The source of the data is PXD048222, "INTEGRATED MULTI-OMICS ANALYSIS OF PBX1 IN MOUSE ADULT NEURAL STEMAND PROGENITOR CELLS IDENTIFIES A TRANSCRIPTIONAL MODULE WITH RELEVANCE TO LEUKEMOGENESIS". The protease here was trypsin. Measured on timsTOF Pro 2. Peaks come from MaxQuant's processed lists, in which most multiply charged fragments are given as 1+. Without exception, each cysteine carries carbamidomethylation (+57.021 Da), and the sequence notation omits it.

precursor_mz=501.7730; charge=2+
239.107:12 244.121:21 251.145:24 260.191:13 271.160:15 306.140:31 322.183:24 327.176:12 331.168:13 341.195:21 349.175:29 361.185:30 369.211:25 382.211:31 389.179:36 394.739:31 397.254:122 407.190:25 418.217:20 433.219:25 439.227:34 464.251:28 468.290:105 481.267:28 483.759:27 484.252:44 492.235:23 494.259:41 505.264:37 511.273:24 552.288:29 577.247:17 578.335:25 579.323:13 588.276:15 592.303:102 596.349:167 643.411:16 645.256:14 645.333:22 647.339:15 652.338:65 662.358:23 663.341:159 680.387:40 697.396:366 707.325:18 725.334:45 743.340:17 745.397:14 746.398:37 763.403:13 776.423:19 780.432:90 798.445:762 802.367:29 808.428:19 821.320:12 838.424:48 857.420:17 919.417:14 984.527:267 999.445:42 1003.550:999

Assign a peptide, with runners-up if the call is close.
GFTTQAHLK (very strong, 99%)

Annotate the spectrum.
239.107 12 ?
244.121 21 ?
251.145 24 ?
260.191 13 y2
271.160 15 ?
306.140 31 b3
322.183 24 internal AHL
327.176 12 ?
331.168 13 ?
341.195 21 ?
349.175 29 ?
361.185 30 ?
369.211 25 ?
382.211 31 ?
389.179 36 b4-H2O
394.739 31 ?
397.254 122 y3
407.190 25 b4
418.217 20 ?
433.219 25 ?
439.227 34 ?
464.251 28 y8-H2O²⁺
468.290 105 y4
481.267 28 ?
483.759 27 ?
484.252 44 ?
492.235 23 ?
494.259 41 ?
505.264 37 ?
511.273 24 ?
552.288 29 ?
577.247 17 ?
578.335 25 ?
579.323 13 y5-NH3
588.276 15 b6-H2O
592.303 102 ?
596.349 167 y5
643.411 16 ?
645.256 14 ?
645.333 22 ?
647.339 15 ?
652.338 65 ?
662.358 23 ?
663.341 159 ?
680.387 40 ?
697.396 366 y6
707.325 18 ?
725.334 45 b7-H2O
743.340 17 b7
745.397 14 ?
746.398 37 ?
763.403 13 ?
776.423 19 ?
780.432 90 y7-H2O
798.445 762 y7
802.367 29 ?
808.428 19 ?
821.320 12 ?
838.424 48 b8-H2O
857.420 17 ?
919.417 14 ?
984.527 267 ?
999.445 42 ?
1003.550 999 ?